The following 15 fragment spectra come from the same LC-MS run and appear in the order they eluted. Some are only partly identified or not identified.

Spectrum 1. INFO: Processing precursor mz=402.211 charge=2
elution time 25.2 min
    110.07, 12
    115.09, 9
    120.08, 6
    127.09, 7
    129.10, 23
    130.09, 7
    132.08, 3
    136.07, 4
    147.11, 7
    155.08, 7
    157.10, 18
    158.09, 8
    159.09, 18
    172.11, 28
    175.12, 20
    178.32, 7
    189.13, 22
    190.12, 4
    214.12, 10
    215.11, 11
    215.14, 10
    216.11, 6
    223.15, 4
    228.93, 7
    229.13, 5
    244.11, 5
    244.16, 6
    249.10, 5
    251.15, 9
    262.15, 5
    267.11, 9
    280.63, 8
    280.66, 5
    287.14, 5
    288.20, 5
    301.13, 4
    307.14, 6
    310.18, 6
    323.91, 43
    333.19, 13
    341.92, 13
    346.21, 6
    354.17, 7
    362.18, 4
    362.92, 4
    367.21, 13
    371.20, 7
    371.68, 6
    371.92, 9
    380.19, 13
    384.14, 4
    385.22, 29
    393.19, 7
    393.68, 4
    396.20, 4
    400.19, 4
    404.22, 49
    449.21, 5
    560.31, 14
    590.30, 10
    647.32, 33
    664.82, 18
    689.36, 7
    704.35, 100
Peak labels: y(1) = 175.12, y(2) = 262.15, y(3) = 333.19, y(4) = 404.22, y(5) = 590.30, y(6) = 647.32, y(7) = 704.35, b(2) = 157.10, b(3) = 214.12, y(1)-NH3 = 158.09, y(5)-NH3++ = 287.14, a(2) = 129.10, int GW-CO = 216.11, int GW = 244.11, int GGW = 301.13, immonium W = 159.09
Likeliest peptide: VGGWAASR [confident, 99%]

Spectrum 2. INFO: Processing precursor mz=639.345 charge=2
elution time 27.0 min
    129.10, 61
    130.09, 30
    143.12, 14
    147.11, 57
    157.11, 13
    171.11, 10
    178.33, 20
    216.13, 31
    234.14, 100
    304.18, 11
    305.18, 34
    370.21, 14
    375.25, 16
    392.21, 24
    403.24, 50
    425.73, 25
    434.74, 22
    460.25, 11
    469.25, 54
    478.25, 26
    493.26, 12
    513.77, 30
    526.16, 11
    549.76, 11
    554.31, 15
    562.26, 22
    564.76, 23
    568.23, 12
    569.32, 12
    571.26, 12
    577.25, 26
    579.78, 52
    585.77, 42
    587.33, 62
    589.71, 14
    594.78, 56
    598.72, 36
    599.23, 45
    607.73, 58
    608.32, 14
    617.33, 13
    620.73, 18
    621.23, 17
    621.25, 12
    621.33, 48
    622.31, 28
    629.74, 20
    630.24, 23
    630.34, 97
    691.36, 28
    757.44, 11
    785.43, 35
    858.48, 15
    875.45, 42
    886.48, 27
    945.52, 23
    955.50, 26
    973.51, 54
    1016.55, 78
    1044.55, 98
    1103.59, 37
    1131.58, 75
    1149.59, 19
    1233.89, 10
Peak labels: y(1) = 147.11, y(2) = 234.14, y(3) = 305.18, y(4) = 392.21, y(5) = 493.26, y(7) = 691.36, y(9) = 875.45, b(2) = 304.18, b(3) = 403.24, b(5) = 587.33, b(7) = 785.43, b(8) = 886.48, b(9) = 973.51, b(10) = 1044.55, b(11) = 1131.58, y(1)-H2O = 129.10, y(1)-NH3 = 130.09, y(2)-H2O = 216.13, b(5)-H2O = 569.32, b(8)-H2O++ = 434.74, b(9)-H2O = 955.50, b(9)-H2O++ = 478.25, b(10)-H2O++ = 513.77, a(3) = 375.25, a(7) = 757.44, a(8) = 858.48, a(9) = 945.52, a(10) = 1016.55, precursor-H2O++ = 630.34
Likeliest peptide: RFVPSPTTSASK [confident, 99%]
From protein: TLC domain-domain containing protein (AAT19DRAFT_11546, A0A2S9ZVY8); Protein's organism: Rhodotorula toruloides

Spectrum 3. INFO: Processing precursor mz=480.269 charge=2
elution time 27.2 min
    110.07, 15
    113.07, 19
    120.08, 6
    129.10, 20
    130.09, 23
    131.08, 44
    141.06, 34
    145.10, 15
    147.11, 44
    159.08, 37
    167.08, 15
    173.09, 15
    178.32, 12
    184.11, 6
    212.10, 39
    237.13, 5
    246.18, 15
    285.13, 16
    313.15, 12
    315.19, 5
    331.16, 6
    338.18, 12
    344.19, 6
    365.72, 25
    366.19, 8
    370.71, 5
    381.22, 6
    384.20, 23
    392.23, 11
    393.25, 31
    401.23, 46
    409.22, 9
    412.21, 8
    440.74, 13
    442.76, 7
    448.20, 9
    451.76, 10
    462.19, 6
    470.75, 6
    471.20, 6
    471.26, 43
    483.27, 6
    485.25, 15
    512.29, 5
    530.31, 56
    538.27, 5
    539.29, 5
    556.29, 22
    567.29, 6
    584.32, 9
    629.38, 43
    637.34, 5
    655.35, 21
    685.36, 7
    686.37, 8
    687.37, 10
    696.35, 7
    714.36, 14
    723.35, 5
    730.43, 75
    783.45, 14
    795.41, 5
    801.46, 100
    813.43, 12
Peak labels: y(1) = 147.11, y(2) = 246.18, y(3) = 393.25, y(4) = 530.31, y(5) = 629.38, y(5)++ = 315.19, y(6) = 730.43, y(6)++ = 365.72, y(7) = 801.46, y(7)++ = 401.23, y(8)++ = 451.76, b(2) = 159.08, b(4) = 331.16, b(6) = 567.29, b(7) = 714.36, b(8) = 813.43, y(1)-H2O = 129.10, y(1)-NH3 = 130.09, y(7)-H2O = 783.45, y(7)-H2O++ = 392.23, y(8)-H2O++ = 442.76, b(2)-H2O = 141.06, b(3)-H2O = 212.10, b(4)-H2O = 313.15, b(5)-H2O = 412.21, b(7)-H2O = 696.35, b(8)-H2O = 795.41, a(2) = 131.08, a(6) = 539.29, precursor-H2O++ = 471.26, int TA-CO = 145.10, int TA = 173.09, int VH = 237.13, int HF = 285.13, int TVH = 338.18, int VHF = 384.20, int ATVH = 409.22, int VHFV = 483.27, int TVHF = 485.25, immonium H = 110.07, immonium F = 120.08
Likeliest peptide: GTATVHFVK [confident, 99%]

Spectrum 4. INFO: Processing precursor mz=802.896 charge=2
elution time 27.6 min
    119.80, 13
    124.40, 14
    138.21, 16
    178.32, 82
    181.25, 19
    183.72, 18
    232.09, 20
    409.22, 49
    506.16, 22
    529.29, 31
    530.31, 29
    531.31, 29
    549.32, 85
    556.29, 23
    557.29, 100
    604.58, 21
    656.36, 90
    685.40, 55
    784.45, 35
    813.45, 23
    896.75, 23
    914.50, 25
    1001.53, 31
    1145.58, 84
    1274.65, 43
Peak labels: y(7) = 685.40, y(8) = 813.45, y(9) = 914.50, y(10) = 1001.53, y(12) = 1145.58, y(13) = 1274.65, b(3) = 232.09
Likeliest peptide: SGSVEGSSTQGSPVVAR [fairly confident, 90%]

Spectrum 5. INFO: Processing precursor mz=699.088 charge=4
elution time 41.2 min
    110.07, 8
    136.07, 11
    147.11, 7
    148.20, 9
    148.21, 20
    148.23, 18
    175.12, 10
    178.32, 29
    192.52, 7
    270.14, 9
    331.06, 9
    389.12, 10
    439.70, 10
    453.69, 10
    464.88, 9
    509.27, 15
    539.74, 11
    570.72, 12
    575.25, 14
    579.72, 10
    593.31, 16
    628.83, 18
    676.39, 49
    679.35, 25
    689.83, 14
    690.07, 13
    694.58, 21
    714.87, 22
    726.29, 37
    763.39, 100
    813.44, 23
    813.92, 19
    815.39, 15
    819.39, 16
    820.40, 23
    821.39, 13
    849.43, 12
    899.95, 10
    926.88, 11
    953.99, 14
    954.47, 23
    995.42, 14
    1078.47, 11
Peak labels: y(1) = 175.12, y(6) = 676.39, y(7) = 813.44, y(11)++ = 593.31, y(12)++ = 628.83, y(13)++ = 679.35, y(14)++ = 714.87, y(15)++ = 763.39, y(15)+++ = 509.27, y(16)++ = 813.92, y(17)++ = 849.43, y(18)++ = 899.95, b(6) = 726.29, b(9) = 995.42, b(8)-H2O++ = 453.69, b(10)-H2O = 1078.47, b(11)-H2O++ = 575.25, precursor-H2O++++ = 694.58, int PTA = 270.14, immonium H = 110.07
Likeliest peptide: [Acetyl]-MEGHTQPTATATPATAGDSLHPHPVAR [fairly confident, 90%]
From protein: BY PROTMAP: gi|472587334|gb|EMS24833.1| inorganic anion exchanger [Rhodosporidium toruloides NP11] gi|647401262|emb|CDR47390.1| RHTO0S14e02916g1_1 [Rhodosporidium toruloides] (FGENESH: predicted gene_2.620, A0A0K3CAL7); Protein's organism: Rhodotorula toruloides

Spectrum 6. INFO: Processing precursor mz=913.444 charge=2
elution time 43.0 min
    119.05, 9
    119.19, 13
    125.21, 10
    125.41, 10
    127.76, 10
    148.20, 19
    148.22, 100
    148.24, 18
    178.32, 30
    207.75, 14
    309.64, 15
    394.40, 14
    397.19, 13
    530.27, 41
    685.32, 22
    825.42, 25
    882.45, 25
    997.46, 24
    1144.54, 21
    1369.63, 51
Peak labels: y(6) = 530.27, y(9) = 825.42, y(10) = 882.45, y(11) = 997.46, y(12) = 1144.54, y(14) = 1369.63, y(14)++ = 685.32
Likeliest peptide: LQSQPQFDGPPTPGSGGR [fairly confident, 90%]

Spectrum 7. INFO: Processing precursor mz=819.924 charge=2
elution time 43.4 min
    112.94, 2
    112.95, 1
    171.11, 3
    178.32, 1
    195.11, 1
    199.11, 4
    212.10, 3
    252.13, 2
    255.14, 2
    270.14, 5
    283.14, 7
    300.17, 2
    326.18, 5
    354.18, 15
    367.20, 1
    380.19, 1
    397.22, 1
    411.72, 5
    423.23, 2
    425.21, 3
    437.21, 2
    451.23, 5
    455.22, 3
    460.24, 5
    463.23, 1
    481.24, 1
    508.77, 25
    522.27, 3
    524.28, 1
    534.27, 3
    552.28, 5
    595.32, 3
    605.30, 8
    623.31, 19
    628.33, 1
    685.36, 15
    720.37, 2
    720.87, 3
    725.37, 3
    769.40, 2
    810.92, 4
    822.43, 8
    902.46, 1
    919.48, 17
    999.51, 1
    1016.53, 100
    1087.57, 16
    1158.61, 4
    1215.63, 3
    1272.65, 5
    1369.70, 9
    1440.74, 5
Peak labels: y(6) = 628.33, y(7) = 725.37, y(8) = 822.43, y(9) = 919.48, y(9)++ = 460.24, y(10) = 1016.53, y(10)++ = 508.77, y(11) = 1087.57, y(12) = 1158.61, y(13) = 1215.63, y(14) = 1272.65, y(15) = 1369.70, y(15)++ = 685.36, y(16) = 1440.74, y(16)++ = 720.87, y(17)++ = 769.40, b(2) = 199.11, b(3) = 270.14, b(4) = 367.20, b(6) = 481.24, b(7) = 552.28, b(8) = 623.31, b(9) = 720.37, y(2)-NH3 = 255.14, y(9)-NH3 = 902.46, y(10)-NH3 = 999.51, b(3)-H2O = 252.13, b(6)-H2O = 463.23, b(7)-H2O = 534.27, b(8)-H2O = 605.30, a(2) = 171.11, a(7) = 524.28, a(8) = 595.32, precursor-H2O++ = 810.92, int PP = 195.11, int PGG = 212.10, int APGG = 283.14, int PGGAA = 354.18, int PAPGG = 380.19, int PAPGGA = 451.23
Likeliest peptide: TPAPGGAAPPPPPMAGPR [confident, 99%]

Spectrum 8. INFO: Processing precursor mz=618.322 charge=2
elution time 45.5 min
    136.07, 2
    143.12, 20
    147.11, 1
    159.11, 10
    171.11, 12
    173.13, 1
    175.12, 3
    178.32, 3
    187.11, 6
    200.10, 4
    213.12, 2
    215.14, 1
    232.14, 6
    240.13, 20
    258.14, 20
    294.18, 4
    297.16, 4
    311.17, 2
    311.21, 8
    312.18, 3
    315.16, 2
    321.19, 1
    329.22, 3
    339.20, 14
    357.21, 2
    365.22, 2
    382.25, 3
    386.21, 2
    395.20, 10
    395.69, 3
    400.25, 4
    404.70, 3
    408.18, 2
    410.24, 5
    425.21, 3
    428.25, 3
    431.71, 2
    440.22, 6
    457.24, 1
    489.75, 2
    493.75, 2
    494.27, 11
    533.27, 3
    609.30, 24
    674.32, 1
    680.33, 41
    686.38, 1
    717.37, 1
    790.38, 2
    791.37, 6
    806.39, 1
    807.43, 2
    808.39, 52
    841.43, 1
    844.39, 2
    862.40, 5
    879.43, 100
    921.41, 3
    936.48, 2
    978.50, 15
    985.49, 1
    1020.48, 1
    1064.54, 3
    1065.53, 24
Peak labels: y(1) = 175.12, y(2) = 232.14, y(3) = 395.20, y(4) = 494.27, y(5) = 609.30, y(6) = 680.33, y(7) = 808.39, y(7)++ = 404.70, y(8) = 879.43, y(8)++ = 440.22, y(9) = 978.50, y(9)++ = 489.75, y(10) = 1065.53, y(10)++ = 533.27, b(2) = 171.11, b(3) = 258.14, b(4) = 357.21, b(5) = 428.25, b(9) = 841.43, y(7)-H2O = 790.38, y(7)-NH3 = 791.37, y(7)-H2O++ = 395.69, y(8)-NH3 = 862.40, y(8)-NH3++ = 431.71, b(3)-H2O = 240.13, b(4)-H2O = 339.20, b(5)-H2O = 410.24, a(2) = 143.12, a(4) = 329.22, a(5) = 400.25, int SV-CO = 159.11, int SV = 187.11, int AQ = 200.10, immonium Y = 136.07
Likeliest peptide: GLSVAQADVYGR [tentative, 50%]; or GISVAQADVYGR [tentative, 50%]
Mass alone cannot separate the I and L versions.

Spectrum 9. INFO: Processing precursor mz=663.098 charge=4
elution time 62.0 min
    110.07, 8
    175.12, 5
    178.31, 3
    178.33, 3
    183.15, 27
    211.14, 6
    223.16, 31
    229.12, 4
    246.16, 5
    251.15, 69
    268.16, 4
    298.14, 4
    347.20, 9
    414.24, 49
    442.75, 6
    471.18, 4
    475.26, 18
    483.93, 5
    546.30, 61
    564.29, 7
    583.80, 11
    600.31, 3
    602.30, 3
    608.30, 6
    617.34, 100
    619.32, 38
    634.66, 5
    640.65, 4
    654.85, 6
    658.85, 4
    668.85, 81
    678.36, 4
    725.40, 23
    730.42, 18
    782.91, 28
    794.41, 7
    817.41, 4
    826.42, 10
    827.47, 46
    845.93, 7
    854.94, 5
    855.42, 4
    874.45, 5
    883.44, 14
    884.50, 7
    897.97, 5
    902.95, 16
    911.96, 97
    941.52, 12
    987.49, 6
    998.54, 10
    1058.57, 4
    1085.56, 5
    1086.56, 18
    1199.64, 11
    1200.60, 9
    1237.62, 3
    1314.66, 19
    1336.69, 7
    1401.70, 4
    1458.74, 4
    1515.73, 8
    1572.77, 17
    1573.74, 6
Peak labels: y(1) = 175.12, y(2) = 246.16, y(3) = 347.20, y(4) = 475.26, y(5) = 546.30, y(6) = 617.34, y(7) = 730.42, y(8) = 827.47, y(8)++ = 414.24, y(9) = 884.50, y(9)++ = 442.75, y(10) = 941.52, y(11) = 998.54, y(12) = 1085.56, y(13) = 1200.60, b(2) = 251.15, b(6) = 678.36, b(10)++ = 583.80, b(11)++ = 619.32, b(12) = 1336.69, b(12)++ = 668.85, b(13)++ = 725.40, b(13)+++ = 483.93, b(14)++ = 782.91, b(15)++ = 826.42, b(16)++ = 854.94, b(17)++ = 883.44, b(18)++ = 911.96, b(18)+++ = 608.30, b(19)+++ = 640.65, y(6)-NH3 = 600.31, b(15)-H2O++ = 817.41, b(16)-H2O++ = 845.93, b(17)-H2O++ = 874.45, b(18)-H2O++ = 902.95, a(2) = 223.16, precursor-NH3++++ = 658.85, int LP-CO = 183.15, int LP = 211.14, int LD = 229.12, int GPI = 268.16, immonium H = 110.07
Likeliest peptide: HLPSSRPYLDAVIDSGGGPIAAQTAR [confident, 99%]

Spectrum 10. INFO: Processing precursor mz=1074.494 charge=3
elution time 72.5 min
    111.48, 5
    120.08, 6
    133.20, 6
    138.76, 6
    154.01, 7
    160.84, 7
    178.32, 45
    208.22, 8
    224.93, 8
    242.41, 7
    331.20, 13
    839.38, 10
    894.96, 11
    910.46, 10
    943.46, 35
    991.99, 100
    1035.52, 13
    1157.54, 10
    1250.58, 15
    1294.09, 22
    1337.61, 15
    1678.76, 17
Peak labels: y(3) = 331.20, y(8) = 910.46, y(17)++ = 894.96, y(18)++ = 943.46, y(19)++ = 991.99, y(20)++ = 1035.52, y(22)++ = 1157.54, y(24)++ = 1250.58, y(25)++ = 1294.09, y(26)++ = 1337.61, immonium F = 120.08
Likeliest peptide: LFSEASSGEDESPPPTAGGMHLNPTFSFPSK [fairly confident, 90%]
From protein: Proteophosphoglycan ppg4 (FGENESH: predicted gene_1.33, A0A0K3C695); Protein's organism: Rhodotorula toruloides

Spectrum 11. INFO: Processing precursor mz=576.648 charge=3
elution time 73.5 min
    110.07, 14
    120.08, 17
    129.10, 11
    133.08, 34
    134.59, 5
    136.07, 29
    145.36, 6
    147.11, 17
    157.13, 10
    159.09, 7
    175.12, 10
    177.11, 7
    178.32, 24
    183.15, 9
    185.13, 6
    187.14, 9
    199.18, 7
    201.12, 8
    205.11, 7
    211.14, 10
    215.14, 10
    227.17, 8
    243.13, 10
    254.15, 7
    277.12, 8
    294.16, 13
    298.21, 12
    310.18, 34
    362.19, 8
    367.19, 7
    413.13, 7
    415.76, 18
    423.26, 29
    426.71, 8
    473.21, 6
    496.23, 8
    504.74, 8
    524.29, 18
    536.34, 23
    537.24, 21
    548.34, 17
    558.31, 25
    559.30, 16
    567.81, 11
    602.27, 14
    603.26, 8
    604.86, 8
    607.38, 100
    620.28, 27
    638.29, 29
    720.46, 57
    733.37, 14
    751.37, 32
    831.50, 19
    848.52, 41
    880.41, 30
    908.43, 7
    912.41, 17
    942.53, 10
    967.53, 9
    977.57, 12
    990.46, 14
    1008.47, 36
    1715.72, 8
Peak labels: y(1) = 147.11, y(2) = 310.18, y(3) = 423.26, y(4) = 536.34, y(5) = 607.38, y(6) = 720.46, y(7) = 848.52, y(8) = 977.57, b(5) = 537.24, b(6) = 638.29, b(7) = 751.37, b(8) = 880.41, b(9) = 1008.47, b(9)++ = 504.74, y(1)-H2O = 129.10, y(7)-NH3 = 831.50, b(6)-H2O = 620.28, b(7)-H2O = 733.37, b(7)-H2O++ = 367.19, b(9)-H2O = 990.46, int IA-CO = 157.13, int IA = 185.13, int TL-CO = 187.14, int LL-CO = 199.18, int VT = 201.12, int TL = 215.14, int LL = 227.17, int LE = 243.13, int HGV = 294.16, int IAL = 298.21, immonium H = 110.07, immonium Y = 136.07
Likeliest peptide: ENHGVTLEQIALLYK [confident, 99%]

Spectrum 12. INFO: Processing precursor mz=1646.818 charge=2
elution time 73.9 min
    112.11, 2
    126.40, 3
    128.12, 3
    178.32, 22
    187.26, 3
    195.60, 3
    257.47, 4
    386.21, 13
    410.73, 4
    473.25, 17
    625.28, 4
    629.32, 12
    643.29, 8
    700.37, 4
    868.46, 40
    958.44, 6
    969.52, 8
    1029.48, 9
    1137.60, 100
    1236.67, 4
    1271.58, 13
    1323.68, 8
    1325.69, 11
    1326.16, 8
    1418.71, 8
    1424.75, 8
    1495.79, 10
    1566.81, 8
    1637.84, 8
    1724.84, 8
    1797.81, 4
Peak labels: y(4) = 386.21, y(5) = 473.25, y(8) = 700.37, y(10) = 868.46, y(11) = 969.52, y(13) = 1137.60, y(14) = 1236.67, y(15) = 1323.68, y(16) = 1424.75, y(17) = 1495.79, y(18) = 1566.81, y(19) = 1637.84, y(30)++ = 1325.69, y(31)++ = 1418.71, b(7) = 643.29, b(10) = 958.44, b(11) = 1029.48, b(14) = 1271.58, b(7)-H2O = 625.28
Likeliest peptide: AGAAGEWPAFAGGQPTVSAAATSVPATPAAGVSPGGR [fairly confident, 90%]
From protein: FGENESH: predicted gene_6.231 protein (FGENESH: predicted gene_6.231, A0A0K3CET5); Protein's organism: Rhodotorula toruloides

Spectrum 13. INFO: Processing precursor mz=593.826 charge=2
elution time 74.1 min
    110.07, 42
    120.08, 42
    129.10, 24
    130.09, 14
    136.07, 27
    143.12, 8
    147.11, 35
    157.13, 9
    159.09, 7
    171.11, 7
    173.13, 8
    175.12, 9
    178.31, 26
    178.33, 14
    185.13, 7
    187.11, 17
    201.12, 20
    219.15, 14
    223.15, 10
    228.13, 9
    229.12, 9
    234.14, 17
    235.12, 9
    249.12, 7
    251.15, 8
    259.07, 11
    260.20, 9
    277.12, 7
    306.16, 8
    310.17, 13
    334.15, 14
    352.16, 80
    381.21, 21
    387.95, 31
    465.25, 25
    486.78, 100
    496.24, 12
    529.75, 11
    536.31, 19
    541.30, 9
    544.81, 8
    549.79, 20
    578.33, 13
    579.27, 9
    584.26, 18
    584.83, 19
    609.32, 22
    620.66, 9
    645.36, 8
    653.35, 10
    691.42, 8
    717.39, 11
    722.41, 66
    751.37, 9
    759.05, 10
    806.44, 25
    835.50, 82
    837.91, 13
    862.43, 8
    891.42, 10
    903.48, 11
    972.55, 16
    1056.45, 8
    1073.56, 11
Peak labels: y(1) = 147.11, y(2) = 234.14, y(3) = 381.21, y(4) = 496.24, y(5) = 609.32, y(6) = 722.41, y(7) = 835.50, y(8) = 972.55, y(8)++ = 486.78, y(9)++ = 536.31, b(3) = 352.16, b(4) = 465.25, b(5) = 578.33, b(6) = 691.42, b(7) = 806.44, y(1)-H2O = 129.10, y(1)-NH3 = 130.09, b(3)-H2O = 334.15, a(2) = 187.11, precursor-H2O++ = 584.83, int LD-CO = 201.12, int HI-CO = 223.15, int LD = 229.12, int HI = 251.15, immonium H = 110.07, immonium F = 120.08
Likeliest peptide: DVHILLDFSK [confident, 99%]

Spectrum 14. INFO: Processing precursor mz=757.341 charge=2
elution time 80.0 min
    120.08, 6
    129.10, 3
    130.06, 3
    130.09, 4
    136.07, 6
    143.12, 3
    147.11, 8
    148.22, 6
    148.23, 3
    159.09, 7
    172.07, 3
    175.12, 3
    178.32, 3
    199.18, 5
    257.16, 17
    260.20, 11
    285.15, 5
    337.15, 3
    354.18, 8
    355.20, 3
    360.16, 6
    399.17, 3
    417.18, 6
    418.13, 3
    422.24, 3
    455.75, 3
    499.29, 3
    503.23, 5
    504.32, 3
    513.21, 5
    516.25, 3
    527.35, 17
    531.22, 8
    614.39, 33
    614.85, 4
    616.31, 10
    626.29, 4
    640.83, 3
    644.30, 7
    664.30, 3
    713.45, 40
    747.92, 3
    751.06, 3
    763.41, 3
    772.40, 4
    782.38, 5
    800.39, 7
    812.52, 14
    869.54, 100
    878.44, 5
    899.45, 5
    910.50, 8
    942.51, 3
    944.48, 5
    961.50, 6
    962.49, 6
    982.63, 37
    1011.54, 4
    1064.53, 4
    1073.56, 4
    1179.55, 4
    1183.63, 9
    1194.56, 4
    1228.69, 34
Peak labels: y(1) = 147.11, y(5) = 664.30, y(7) = 878.44, y(8) = 1064.53, y(9) = 1179.55, b(2) = 172.07, y(1)-H2O = 129.10, y(1)-NH3 = 130.09, immonium Y = 136.07, immonium W = 159.09
Likeliest peptide: GNYDWTIAMEWK [fairly confident, 90%]

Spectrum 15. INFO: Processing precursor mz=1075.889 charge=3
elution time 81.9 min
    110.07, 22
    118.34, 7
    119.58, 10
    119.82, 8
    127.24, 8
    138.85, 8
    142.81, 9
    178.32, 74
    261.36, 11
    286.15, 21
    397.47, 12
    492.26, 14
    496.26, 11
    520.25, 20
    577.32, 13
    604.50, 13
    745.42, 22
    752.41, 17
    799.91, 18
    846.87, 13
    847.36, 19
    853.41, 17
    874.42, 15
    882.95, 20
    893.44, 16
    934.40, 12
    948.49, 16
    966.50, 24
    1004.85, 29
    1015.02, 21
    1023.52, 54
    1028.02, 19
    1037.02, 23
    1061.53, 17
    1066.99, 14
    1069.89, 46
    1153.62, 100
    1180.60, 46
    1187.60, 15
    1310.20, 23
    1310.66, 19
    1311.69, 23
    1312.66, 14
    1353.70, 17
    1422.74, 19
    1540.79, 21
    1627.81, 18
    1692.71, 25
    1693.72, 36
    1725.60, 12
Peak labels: y(6) = 745.42, y(10) = 1153.62, y(10)++ = 577.32, y(12) = 1311.69, y(14) = 1540.79, y(15) = 1627.81, y(16)++ = 882.95, y(19)++ = 1023.52, y(24)++ = 1310.20, y(25)++ = 1353.70, b(5) = 520.25, b(8) = 853.41, b(9) = 966.50, b(11) = 1180.60, b(15)++ = 799.91, b(20)++ = 1037.02, y(2)-NH3 = 286.15, y(13)-NH3 = 1422.74, y(16)-NH3++ = 874.42, y(19)-NH3++ = 1015.02, b(9)-H2O = 948.49, b(20)-H2O++ = 1028.02, precursor-H2O+++ = 1069.89, immonium H = 110.07
Likeliest peptide: [Acetyl]-ATPAHSFVLVDPLAHSTQGTPPVDTELVQR [fairly confident, 90%]

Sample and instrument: The study covers Yarrowia lipolytica and Rhodotorula toruloides. Sample conditions: strain: IFO0880; material: cells; method: label-free data-dependent acquisition, Orbitrap Fusion Lumos. Proteins were proteolysed with trypsin. Fragmented using HCD.